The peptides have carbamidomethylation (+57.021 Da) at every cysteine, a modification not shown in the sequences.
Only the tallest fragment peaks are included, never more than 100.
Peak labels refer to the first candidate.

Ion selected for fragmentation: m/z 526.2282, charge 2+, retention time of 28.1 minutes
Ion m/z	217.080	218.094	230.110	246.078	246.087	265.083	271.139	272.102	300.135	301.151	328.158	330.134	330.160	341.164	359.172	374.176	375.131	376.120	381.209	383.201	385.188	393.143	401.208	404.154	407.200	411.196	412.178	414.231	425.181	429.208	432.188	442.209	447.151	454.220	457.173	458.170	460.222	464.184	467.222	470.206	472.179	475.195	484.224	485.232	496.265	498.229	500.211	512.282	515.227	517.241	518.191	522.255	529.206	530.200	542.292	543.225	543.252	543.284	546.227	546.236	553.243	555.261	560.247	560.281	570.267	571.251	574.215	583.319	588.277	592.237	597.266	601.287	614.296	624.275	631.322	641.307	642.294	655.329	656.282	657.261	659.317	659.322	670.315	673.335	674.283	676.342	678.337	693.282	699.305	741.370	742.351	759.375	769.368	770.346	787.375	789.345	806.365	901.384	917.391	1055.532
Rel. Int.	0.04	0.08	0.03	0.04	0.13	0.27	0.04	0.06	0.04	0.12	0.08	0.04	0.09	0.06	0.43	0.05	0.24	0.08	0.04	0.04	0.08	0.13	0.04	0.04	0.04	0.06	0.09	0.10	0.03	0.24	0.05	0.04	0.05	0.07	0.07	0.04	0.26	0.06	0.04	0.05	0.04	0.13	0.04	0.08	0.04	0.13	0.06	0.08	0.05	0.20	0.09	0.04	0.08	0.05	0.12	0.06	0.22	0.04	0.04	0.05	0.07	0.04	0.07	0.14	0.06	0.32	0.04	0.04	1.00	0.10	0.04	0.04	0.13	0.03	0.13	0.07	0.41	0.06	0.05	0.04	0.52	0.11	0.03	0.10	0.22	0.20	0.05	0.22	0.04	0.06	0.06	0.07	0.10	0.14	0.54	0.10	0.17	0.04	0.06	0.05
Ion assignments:
265.08 y2
393.14 y3
464.18 y4
592.24 y6
693.28 y7
806.37 y8
246.09 b2
359.17 b3
460.22 b4
517.24 b5
588.28 b6
659.32 b7
787.38 b8
375.13 y3-H2O
376.12 y3-NH3
447.15 y4-NH3
518.19 y5-NH3
574.22 y6-H2O
789.35 y8-NH3
341.16 b3-H2O
442.21 b4-H2O
500.21 b5-NH3
570.27 b6-H2O
571.25 b6-NH3
641.31 b7-H2O
642.29 b7-NH3
769.37 b8-H2O
770.35 b8-NH3
901.38 b9-NH3
218.09 a2
560.28 a6
631.32 a7
759.38 a8
230.11 internal TGA
271.14 internal AAQ
301.15 internal TGAA
328.16 internal GAAQ
Interpretation: NMITGAAQMD
Assignment confidence: 99%
Formula: C41H70N12O16S2; Share of listed intensity explained: 60%; Backbone bonds with an ion: 7 of 9; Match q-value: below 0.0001; Source protein: Elongation factor Tu (tufA, Q99QM0); Taxon: Caulobacter vibrioides; Stretches of unproven order: N1-M2, M9-D10

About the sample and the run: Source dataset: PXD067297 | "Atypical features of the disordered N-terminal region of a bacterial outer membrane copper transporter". Sampled organism(s): Caulobacter vibrioides NA1000. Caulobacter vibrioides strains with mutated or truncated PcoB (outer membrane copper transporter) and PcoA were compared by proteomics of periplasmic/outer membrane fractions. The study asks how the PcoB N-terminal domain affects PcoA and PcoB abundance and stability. Experimental condition: strain: NA1000; medium: PYE. The protein sample was treated with trypsin for digestion. Spectra from timsTOF Pro.